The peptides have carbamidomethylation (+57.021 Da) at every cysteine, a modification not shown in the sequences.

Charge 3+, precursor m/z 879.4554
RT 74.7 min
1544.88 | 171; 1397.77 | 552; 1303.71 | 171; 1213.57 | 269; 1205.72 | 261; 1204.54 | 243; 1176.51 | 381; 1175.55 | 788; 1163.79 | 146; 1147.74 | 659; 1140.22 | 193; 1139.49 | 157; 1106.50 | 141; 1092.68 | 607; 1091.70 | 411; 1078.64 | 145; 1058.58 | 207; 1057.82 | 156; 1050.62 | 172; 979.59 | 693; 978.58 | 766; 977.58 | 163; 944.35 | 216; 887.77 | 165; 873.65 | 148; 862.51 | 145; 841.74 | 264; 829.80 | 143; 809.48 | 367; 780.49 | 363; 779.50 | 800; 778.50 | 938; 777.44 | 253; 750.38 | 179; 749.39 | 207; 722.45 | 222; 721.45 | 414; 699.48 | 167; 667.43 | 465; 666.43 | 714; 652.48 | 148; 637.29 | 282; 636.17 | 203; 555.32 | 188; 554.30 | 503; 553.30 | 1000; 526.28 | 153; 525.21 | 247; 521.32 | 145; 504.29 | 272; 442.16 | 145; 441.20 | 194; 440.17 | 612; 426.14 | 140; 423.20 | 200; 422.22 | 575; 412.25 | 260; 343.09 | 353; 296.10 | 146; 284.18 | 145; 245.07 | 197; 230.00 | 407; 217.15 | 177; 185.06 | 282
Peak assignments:
ion	m/z
y1	185.06
y6	809.48
y8	1050.62
y9	1163.79
y11	1397.77
y11^2	699.48
y12	1544.88
y13^2	829.80
y13^3	553.30
y19^2	1147.74
y20^2	1204.54
b2	230.00
b3	343.09
b4	440.17
b7	777.44
y2-18	296.10
b4-18	422.22
prec-18^3	873.65
b4 isotope	441.20
Peptide call: NDIPSSYMALFPHLLQPVLWER(+10.01) (prob. 99%)
Calculated mass: 2635.3496 Da
Cleavages seen: 11 of 21
From protein: Exportin-2 (CSE1L, P55060)
Taxon: Homo sapiens
Measured neutral mass: 2635.344 Da
Order taken from the database: N1-D2, S5-Y7, M8-A9, P12-H13, L15-Q16, P17-E21

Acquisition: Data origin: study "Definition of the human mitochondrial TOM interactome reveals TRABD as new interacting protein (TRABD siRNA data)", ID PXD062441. The origin of the sample is Homo sapiens. Protease for the digest: trypsin. MS2 spectra: HCD, acquired on Orbitrap Ascend. Low-resolution MS/MS; allow 0.5 m/z on fragment masses.